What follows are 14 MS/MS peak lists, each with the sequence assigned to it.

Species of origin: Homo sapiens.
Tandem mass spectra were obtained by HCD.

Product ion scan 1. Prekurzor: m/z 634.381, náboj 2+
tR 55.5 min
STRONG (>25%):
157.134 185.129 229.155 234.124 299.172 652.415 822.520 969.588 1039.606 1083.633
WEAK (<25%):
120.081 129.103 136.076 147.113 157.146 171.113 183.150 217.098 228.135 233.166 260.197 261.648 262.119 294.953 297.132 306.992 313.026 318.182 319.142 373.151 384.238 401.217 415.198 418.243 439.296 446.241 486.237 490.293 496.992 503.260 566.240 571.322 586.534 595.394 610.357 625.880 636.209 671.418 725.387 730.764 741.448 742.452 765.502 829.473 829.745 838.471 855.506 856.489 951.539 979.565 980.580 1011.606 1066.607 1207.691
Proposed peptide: ALNFGLGRPLPL (prob. 99%)
Order not shown by the fragments: A1-L2, P9-L10, P11-L12
Peaks accounted for: 822.520 y8, 229.155 y2, 652.415 y6, 969.588 y9, 157.134 a2, 1039.606 b10, 1083.633 y10, 299.172 b3, 185.129 b2, 234.124 int NF-CO, 765.502 y7, 120.081 Imm-F, 1011.606 a10, 829.473 b8, 262.119 int NF, 318.182 int FGL, 319.142 int NFG, 228.135 int LN, 418.243 a4, 1066.607 y10-NH3, 595.394 y5, 384.238 int GLGR, 446.241 b4, 486.237 b5-NH3, 503.260 b5, 439.296 y4, 171.113 int GL

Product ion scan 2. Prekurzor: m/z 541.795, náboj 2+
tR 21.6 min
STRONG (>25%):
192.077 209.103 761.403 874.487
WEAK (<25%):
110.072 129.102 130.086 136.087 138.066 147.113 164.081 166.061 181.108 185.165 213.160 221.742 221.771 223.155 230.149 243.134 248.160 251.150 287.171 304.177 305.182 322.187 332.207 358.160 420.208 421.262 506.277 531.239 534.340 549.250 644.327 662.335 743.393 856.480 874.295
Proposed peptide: AHIVLEDGTK (prob. 99%)
Order not shown by the fragments: none
Peaks accounted for: 209.103 b2, 874.487 y8, 761.403 y7, 322.187 b3, 181.108 a2, 305.182 y3, 110.072 Imm-H, 662.335 y6, 420.208 y4, 147.113 y1, 506.277 y9++, 549.250 y5, 129.102 y1-H2O, 223.155 int HI-CO, 213.160 int IV, 130.086 y1-NH3, 251.150 int HI, 185.165 int IV-CO, 248.160 y2, 531.239 y5-H2O, 743.393 y7-H2O, 644.327 y6-H2O, 304.177 b3-H2O, 856.480 y8-H2O, 358.160 int LED, 287.171 y3-H2O, 243.134 int LE, 230.149 y2-H2O, 534.340 b5

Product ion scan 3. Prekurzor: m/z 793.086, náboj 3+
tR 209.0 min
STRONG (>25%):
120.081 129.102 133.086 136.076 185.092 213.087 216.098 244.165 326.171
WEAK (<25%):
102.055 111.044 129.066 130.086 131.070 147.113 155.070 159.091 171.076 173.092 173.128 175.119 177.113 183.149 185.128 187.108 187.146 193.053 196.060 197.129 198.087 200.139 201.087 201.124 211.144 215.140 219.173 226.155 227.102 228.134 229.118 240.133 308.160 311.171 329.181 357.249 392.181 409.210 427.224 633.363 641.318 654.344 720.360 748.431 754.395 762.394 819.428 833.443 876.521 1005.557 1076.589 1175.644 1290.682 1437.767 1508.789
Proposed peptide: DPLTNLNTAFDVAEKYLDIPK (prob. 99%)
Order not shown by the fragments: D1-P2, N5-L6, N7-T8, Y16-D18
Peaks accounted for: 244.165 y2, 213.087 b2, 120.081 Imm-F, 185.092 a2, 129.102 y1-H2O, 326.171 b3, 216.098 int TN, 136.076 Imm-Y, 147.113 y1, 183.149 int PL-CO, 226.155 y2-H2O, 357.249 y3, 201.124 int LD-CO, 409.210 b4-H2O, 211.144 int PL, 329.181 int LTN, 1076.589 y9, 200.139 int NL-CO, 427.224 b4, 308.160 b3-H2O, 228.134 int NL, 215.140 int LT, 187.146 int LT-CO, 1437.767 y12, 392.181 int YLD, 197.129 int LT-H2O, 102.055 Imm-E, 173.092 int TA, 876.521 y7, 229.118 int LD, 748.431 y6, 130.086 y1-NH3, 1005.557 y8, 654.344 b6, 198.087 int TN-H2O, 1175.644 y10, 1290.682 y11, 311.171 int LTN-H2O, 201.087 int AE, 1508.789 y13

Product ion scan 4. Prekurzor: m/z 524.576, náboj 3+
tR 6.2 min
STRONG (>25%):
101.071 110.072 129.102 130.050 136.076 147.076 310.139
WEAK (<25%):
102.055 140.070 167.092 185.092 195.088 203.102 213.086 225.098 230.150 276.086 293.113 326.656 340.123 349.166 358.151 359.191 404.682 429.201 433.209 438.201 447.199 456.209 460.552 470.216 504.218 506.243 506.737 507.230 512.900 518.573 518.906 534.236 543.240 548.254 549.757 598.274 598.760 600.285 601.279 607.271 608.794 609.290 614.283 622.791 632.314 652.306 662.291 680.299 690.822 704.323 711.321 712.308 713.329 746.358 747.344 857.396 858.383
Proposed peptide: ETKN[+0.9840]SHQNKGHYQ (prob. 95%)
Order not shown by the fragments: E1-K3, H6-Q7
Peaks accounted for: 147.076 y1, 110.072 Imm-H, 130.050 y1-NH3, 136.076 Imm-Y, 310.139 y2, 101.071 Imm-Q, 456.209 b4-H2O, 607.271 y10++, 632.314 y5, 680.299 b6-H2O, 518.906 parent-NH3+++, 225.098 int SH, 518.573 parent-H2O+++, 549.757 y9++, 102.055 a1, 195.088 int GH, 504.218 y4, 746.358 y6, 404.682 b7-H2O++, 203.102 a2, 598.760 y10-NH3++, 447.199 y3, 293.113 y2-NH3, 622.791 b11-H2O++, 857.396 y7-NH3, 543.240 b5-H2O, 359.191 b3, 429.201 y7-NH3++, 230.150 int TK, 358.151 int GHY, 213.086 b2-H2O, 713.329 b12++, 506.243 y8++, 704.323 b12-H2O++, 167.092 int GH-CO, 340.123 int N[+0.9840]SH

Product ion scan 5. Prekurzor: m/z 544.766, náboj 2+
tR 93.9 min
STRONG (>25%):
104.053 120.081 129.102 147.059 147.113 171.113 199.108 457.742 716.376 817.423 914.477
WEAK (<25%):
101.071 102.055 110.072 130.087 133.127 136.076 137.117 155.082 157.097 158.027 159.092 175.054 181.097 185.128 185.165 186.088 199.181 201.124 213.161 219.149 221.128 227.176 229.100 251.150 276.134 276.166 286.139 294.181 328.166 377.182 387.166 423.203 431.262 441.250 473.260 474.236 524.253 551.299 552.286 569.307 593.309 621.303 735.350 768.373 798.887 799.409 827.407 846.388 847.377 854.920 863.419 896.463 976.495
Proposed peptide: [+43.0058]-MPTFQFFK (prob. 99%)
Order not shown by the fragments: none
Peaks accounted for: 457.742 y7++, 104.053 Imm-M, 120.081 Imm-F, 817.423 y6, 914.477 y7, 716.376 y5, 129.102 y1-H2O, 147.059 a1, 147.113 y1, 171.113 int PT-CO, 199.108 int PT, 441.250 y3, 175.054 b1, 569.307 y4, 621.303 int PTFQF, 474.236 int PTFQ, 294.181 y2, 130.087 y1-NH3, 276.134 int FQ, 101.071 Imm-Q, 423.203 int FQF, 181.097 int PT-H2O, 552.286 y4-NH3, 377.182 int TFQ, 799.409 y6-H2O, 524.253 int TFQF, 896.463 y7-H2O, 768.373 int PTFQFF, 551.299 y4-H2O

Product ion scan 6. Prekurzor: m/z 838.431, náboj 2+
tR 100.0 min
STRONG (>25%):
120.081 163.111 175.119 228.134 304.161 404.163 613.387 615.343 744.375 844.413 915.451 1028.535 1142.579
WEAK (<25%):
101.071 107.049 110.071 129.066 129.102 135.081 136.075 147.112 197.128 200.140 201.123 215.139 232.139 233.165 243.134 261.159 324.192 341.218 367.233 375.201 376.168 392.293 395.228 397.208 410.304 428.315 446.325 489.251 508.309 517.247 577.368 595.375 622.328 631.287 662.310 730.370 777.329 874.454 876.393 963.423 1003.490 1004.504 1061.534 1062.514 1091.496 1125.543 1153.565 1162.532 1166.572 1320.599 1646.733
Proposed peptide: C[+57.0215]LFLNLANDPTIER (prob. 90%)
Order not shown by the fragments: C1-L4, P10-I12
Peaks accounted for: 120.081 Imm-F, 615.343 y5, 915.451 y8, 844.413 y7, 1142.579 y10, 175.119 y1, 744.375 b6-NH3, 304.161 y2, 1028.535 y9, 228.134 int LN, 375.201 int FLN, 215.139 int TI, 1125.543 y10-NH3, 730.370 y6, 631.287 b5-NH3, 200.140 int LN-CO, 243.134 int IE, 197.128 int TI-H2O, 261.159 int LF, 341.218 int LNL, 233.165 int LF-CO

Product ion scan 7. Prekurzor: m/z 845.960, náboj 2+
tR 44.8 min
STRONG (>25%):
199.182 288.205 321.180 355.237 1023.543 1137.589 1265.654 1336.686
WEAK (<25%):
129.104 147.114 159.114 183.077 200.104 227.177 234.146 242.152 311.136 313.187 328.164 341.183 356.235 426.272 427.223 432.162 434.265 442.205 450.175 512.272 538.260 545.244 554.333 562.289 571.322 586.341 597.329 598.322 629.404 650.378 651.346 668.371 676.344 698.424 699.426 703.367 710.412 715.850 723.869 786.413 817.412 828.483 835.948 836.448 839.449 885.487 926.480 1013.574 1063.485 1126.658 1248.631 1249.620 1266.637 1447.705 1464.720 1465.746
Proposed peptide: LLQAQNPSELYLSSK (prob. 99%)
Order not shown by the fragments: none
Peaks accounted for: 1023.543 y9, 1336.686 y12, 1137.589 y10, 355.237 b3, 321.180 y3, 199.182 a2, 1265.654 y11, 434.265 y4, 597.329 y5, 227.177 b2, 710.412 y6, 1248.631 y11-NH3, 723.869 y13-H2O++, 200.104 int QA, 242.152 int LQ, 328.164 int QAQ, 426.272 b4, 651.346 b6-NH3, 926.480 y8, 668.371 b6, 313.187 int LQA, 129.104 y1-H2O, 427.223 int PSEL, 554.333 b5, 839.449 y7, 1447.705 y13-NH3, 650.378 b6-H2O, 442.205 int QAQN, 234.146 y2, 147.114 y1, 1464.720 y13, 703.367 int PSELYL, 512.272 y9++

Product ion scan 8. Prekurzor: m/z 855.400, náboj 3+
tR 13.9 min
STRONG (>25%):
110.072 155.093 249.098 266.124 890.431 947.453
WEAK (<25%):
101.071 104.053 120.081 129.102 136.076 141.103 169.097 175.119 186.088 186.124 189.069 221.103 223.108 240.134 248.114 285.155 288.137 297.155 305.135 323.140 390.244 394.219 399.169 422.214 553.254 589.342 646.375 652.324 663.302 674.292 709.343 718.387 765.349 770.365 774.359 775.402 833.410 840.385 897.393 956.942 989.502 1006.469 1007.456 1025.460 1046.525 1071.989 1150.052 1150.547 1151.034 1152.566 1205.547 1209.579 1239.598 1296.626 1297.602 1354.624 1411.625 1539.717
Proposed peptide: HQGVMVGMGQKDSYVGDEAQSKRG (prob. 99%)
Order not shown by the fragments: H1-Q2, G3-V4, A19-G24
Peaks accounted for: 110.072 Imm-H, 890.431 y8, 266.124 b2, 249.098 b2-NH3, 947.453 y9, 136.076 Imm-Y, 422.214 b4, 652.324 b6, 1046.525 y10, 553.254 b5, 285.155 int QGV, 248.114 b2-H2O, 775.402 y7, 1025.460 b10, 709.343 b7, 1150.547 y22++ iso1, 104.053 Imm-M, 840.385 b8, 288.137 int GVM, 1296.626 y12, 394.219 a4, 956.942 y18++, 101.071 Imm-Q, 1411.625 y13, 897.393 b9, 1209.579 y11, 1150.052 y22++, 646.375 y6, 186.088 int QG, 770.365 y14++, 1006.469 y19++, 305.135 b3-H2O, 1071.989 y20++, 1539.717 y14, 1205.547 y23-NH3++, 189.069 int GM, 1007.456 b10-H2O

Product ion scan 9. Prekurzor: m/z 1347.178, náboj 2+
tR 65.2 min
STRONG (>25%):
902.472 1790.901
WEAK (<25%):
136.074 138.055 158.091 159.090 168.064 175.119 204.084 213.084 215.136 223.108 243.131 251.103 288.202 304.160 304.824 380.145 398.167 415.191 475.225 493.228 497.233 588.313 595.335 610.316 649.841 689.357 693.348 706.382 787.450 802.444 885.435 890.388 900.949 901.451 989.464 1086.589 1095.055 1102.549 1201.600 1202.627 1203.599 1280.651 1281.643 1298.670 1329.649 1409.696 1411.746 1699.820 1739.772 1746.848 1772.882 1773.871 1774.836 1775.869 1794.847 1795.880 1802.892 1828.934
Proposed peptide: [+42.0106]-AASSSSLEKSYELPDGQVITIGNER (prob. 85%)
Order not shown by the fragments: A1-K9, S10-E12, G16-V18, G22-N23
Peaks accounted for: 1790.901 y16, 1086.589 y10, 1298.670 y12, 380.145 int SYE, 223.108 int SY-CO, 251.103 int SY, 689.357 y6, 175.119 y1, 475.225 y4, 802.444 y7, 649.841 y12++, 1411.746 y13, 1773.871 y16-NH3, 398.167 int PDGQ, 706.382 y13++, 497.233 int PDGQV, 1201.600 y11, 588.313 y5, 493.228 int SYEL, 1774.836 b17-H2O, 1281.643 y12-NH3, 610.316 int PDGQVI, 136.074 Imm-Y, 1772.882 y16-H2O, 1280.651 y12-H2O, 885.435 b9-H2O, 158.091 y1-NH3, 304.160 y2

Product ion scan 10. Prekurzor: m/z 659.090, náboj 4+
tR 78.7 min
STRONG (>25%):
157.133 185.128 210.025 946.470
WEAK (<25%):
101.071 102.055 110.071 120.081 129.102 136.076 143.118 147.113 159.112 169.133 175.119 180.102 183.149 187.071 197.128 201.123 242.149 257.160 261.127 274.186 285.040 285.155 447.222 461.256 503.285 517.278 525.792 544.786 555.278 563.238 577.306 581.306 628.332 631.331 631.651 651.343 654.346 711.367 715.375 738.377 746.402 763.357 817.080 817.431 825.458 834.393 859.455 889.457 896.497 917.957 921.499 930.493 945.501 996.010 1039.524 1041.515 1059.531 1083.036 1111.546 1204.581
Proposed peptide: AIGGGLSSVGGGSSTIKYTTTSSSSRKS (prob. 90%)
Order not shown by the fragments: A1-I2, G4-L6, G12-S13, S14-K17, S23-S28
Peaks accounted for: 157.133 a2, 946.470 y19++, 185.128 b2, 817.431 y15++, 1083.036 y22++, 1039.524 y21++, 917.957 y18++, 996.010 y20++, 715.375 b17++, 738.377 y7, 136.076 Imm-Y, 242.149 b3, 651.343 y6, 1204.581 y11, 285.155 int IGGG, 1041.515 y10, 889.457 y17++, 817.080 y26+++

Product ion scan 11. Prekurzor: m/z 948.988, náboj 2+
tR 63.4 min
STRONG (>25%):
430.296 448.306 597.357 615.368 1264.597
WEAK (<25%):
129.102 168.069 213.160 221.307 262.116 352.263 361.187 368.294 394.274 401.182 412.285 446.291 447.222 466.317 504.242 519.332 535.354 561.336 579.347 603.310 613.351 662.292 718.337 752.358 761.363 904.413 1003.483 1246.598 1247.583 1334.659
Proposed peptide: YKNVKFNVWDVGGQDK (prob. 90%)
Order not shown by the fragments: Y1-K5, F6-N7, G13-K16
Peaks accounted for: 1264.597 y11, 615.368 b5-H2O, 504.242 y5, 603.310 y6, 718.337 y7, 904.413 y8, 447.222 y4, 361.187 int FNV, 1003.483 y9, 401.182 int VWD, 129.102 y1-H2O

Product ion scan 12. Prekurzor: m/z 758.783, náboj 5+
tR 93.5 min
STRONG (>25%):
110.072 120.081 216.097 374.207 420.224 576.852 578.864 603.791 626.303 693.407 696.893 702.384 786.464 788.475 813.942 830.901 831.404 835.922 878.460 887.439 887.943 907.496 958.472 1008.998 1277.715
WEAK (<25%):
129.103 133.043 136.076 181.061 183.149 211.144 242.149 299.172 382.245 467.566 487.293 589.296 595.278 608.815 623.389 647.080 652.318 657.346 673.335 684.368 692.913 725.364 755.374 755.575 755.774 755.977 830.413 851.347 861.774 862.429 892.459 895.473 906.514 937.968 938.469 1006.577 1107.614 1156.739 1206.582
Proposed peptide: YRASDEEKINPPPYLTC[+57.0215]ESFPHAVDHILQHLL (prob. 90%)
Order not shown by the fragments: Y1-E7, K8-N10, P13-Y14, S19-F20, P21-I27, L28-Q29, H30-L32
Peaks accounted for: 831.404 b14++ iso1, 830.901 b14++, 603.791 b10++, 887.943 b15++ iso1, 887.439 b15++, 696.893 y12++, 110.072 Imm-H, 958.472 y16++, 1008.998 y17++, 120.081 Imm-F, 878.460 y15++, 1277.715 y11-H2O, 813.942 y14++, 374.207 int PYL, 136.076 Imm-Y, 938.469 b16++ iso1, 652.318 b11++, 755.774 parent-NH3^5 iso2, 133.043 Imm-C(cam), 755.575 parent-NH3^5 iso1, 851.347 b7, 595.278 b10-NH3++, 755.374 parent-NH3^5, 382.245 y3, 1206.582 b10, 937.968 b16++, 623.389 y5, 467.566 b12+++, 755.977 parent-NH3^5 iso3

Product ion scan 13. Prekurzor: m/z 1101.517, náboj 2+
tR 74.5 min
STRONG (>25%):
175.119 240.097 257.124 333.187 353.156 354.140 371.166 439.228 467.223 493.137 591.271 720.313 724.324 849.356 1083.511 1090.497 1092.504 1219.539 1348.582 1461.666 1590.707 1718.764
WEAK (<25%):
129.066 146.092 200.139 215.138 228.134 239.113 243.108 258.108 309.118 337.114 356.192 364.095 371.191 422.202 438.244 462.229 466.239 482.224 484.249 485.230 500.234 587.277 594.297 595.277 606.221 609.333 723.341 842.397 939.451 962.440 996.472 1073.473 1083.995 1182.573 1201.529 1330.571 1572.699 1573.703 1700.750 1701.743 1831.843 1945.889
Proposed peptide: QQNIQELEEQLEEEESAR (prob. 99%)
Order not shown by the fragments: S16-A17
Peaks accounted for: 354.140 b3-NH3, 1348.582 y11, 1219.539 y10, 1461.666 y12, 240.097 b2-NH3, 467.223 b4-NH3, 1590.707 y13, 1718.764 y14, 175.119 y1, 257.124 b2, 1090.497 y9, 371.166 b3, 849.356 y7, 720.313 y6, 353.156 b3-H2O, 1092.504 parent-H2O++, 724.324 b6-NH3, 333.187 y3, 591.271 y5, 962.440 y8, 1701.743 y14-NH3, 462.229 y4, 466.239 b4-H2O, 239.113 b2-H2O, 258.108 int QE, 1945.889 y16, 484.249 b4, 200.139 int NI-CO, 371.191 int IQE, 356.192 int QNI, 1831.843 y15, 1330.571 y11-H2O, 243.108 int QN, 1573.703 y13-H2O iso1, 723.341 b6-H2O, 594.297 b5-H2O, 1700.750 y14-H2O, 1073.473 y9-NH3, 1201.529 y10-H2O, 595.277 b5-NH3, 1572.699 y13-H2O, 228.134 int NI, 500.234 int QELE

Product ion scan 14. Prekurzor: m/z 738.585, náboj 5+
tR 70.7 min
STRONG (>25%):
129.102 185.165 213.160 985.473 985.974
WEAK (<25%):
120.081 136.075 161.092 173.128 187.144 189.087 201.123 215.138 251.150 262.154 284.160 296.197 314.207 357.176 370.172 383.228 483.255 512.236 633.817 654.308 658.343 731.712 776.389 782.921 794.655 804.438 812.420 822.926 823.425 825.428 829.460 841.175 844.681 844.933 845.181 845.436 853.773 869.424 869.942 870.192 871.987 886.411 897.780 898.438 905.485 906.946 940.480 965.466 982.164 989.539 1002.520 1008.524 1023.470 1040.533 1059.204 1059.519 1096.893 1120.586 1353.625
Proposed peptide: VLTSLGDAIKHLDDLKGTFAQLSELHC[+57.0215]DKLHVD (prob. 90%)
Order not shown by the fragments: V1-L2, G6-I9, H11-K16, G17-L25, C27-K29, H31-D33
Peaks accounted for: 185.165 a2, 213.160 b2, 985.974 y17++ iso1, 985.473 y17++, 370.172 y3, 314.207 b3, 512.236 y8++, 1023.470 y8, 886.411 y7, 1059.204 y28+++, 897.780 y23+++, 1096.893 y29+++, 357.176 int LGDA, 483.255 y4, 383.228 b4-H2O, 940.480 y24+++, 120.081 Imm-F, 296.197 b3-H2O